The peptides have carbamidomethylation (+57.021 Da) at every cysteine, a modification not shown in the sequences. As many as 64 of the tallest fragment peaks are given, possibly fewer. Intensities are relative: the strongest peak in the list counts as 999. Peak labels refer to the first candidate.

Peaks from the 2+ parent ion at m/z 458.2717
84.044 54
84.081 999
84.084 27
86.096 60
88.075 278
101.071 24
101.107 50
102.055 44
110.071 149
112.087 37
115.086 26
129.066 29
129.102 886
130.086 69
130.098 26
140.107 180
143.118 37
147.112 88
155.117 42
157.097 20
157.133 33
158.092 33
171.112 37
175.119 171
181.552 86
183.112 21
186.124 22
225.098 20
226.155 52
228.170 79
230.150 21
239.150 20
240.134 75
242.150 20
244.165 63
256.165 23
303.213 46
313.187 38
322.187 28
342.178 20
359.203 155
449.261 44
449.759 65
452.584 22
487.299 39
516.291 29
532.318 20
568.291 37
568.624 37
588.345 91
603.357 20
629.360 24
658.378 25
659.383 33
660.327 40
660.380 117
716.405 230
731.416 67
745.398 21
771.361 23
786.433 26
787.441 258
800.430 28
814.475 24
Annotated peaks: -
Peptide call: none found
Measured neutral mass: 914.529 Da

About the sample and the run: Species listed for the study: Escherichia coli and Homo sapiens. Sample details: strain: A549; material: cells; treatment: 4% formaldehyde fixation; dose: 1 mM labeling reagent; time: 30 min labeling; medium: Ham's F-12K with 10% FBS. The protease here was trypsin. The spectra come from Orbitrap Eclipse, and fragmentation was by HCD.